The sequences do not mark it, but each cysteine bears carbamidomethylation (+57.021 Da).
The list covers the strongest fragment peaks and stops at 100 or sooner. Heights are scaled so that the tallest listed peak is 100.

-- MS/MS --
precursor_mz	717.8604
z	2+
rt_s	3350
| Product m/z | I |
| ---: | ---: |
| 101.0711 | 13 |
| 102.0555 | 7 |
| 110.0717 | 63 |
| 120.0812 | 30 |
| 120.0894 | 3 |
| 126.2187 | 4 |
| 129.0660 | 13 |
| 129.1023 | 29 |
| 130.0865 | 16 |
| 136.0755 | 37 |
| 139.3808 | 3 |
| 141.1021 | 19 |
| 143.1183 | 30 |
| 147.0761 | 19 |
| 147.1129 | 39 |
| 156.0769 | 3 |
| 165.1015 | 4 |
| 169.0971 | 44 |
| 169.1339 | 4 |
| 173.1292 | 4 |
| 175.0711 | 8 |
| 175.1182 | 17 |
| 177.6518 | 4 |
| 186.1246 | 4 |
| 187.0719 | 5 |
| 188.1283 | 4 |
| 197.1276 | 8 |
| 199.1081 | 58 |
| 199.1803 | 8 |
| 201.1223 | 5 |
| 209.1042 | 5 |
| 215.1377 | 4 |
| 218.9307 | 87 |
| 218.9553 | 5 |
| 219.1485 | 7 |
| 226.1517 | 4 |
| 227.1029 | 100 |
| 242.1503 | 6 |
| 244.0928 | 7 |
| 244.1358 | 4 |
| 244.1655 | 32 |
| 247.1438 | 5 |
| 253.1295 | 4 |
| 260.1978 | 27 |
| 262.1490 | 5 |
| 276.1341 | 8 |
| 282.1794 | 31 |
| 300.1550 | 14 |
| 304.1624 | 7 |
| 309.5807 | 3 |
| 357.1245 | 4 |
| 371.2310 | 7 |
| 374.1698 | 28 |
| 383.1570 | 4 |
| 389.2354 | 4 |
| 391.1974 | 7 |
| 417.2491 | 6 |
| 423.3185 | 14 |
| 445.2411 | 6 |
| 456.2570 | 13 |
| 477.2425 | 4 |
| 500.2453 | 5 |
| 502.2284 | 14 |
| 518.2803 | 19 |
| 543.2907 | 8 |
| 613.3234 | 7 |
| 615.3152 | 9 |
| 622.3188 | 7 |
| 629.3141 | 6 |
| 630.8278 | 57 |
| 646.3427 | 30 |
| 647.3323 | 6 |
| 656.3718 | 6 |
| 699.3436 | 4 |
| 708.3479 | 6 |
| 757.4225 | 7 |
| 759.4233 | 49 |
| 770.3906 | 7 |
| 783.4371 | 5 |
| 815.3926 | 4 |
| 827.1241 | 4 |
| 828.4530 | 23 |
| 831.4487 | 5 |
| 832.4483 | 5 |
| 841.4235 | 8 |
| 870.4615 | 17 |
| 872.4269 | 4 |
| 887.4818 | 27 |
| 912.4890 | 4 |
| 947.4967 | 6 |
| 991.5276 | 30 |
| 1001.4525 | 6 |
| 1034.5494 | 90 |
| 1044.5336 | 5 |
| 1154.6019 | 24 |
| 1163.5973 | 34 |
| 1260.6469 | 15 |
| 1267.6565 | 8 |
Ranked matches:
- SSPEFQLQEELK, probability 99%
Modifications: none | Theoretical neutral mass: 1433.7038 Da | Intensity explained: 39% | Cleavages seen: 10 of 11 | Protein: Signal recognition particle subunit SRP68 (Srp68, Q9VSS2) | Protein positions: 474-485 | Organism: Drosophila melanogaster | Order not shown by the fragments: none
Fragment ions:
101.07,imm. Q
102.06,imm. E
120.08,imm. F
129.10,y1-H2O+
130.09,y1-NH3+
147.08,a2+
147.11,y1+
175.07,b2+
260.20,y2+
371.23,y3-H2O+
374.17,internal-PEF
383.16,b4-H2O+
389.24,y3+
502.23,internal-PEFQ
518.28,y4+
615.32,internal-PEFQL
622.32,y10-NH3++
629.31,y5-NH3+
630.83,y10++
646.34,y5+
759.42,y6+
870.46,y7-NH3+
887.48,y7+
1034.55,y8+
1163.60,y9+
1260.65,y10+

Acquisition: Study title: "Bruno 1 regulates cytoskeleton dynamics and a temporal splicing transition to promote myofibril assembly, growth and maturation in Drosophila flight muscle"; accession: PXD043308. The origin of the sample is Drosophila melanogaster. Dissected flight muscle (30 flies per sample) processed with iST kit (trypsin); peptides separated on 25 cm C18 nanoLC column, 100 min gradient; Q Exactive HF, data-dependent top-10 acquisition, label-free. Sample details: material: flight muscle. Proteins were proteolysed with trypsin. The fragmentation method was HCD, and the measurements were made on Q Exactive HF.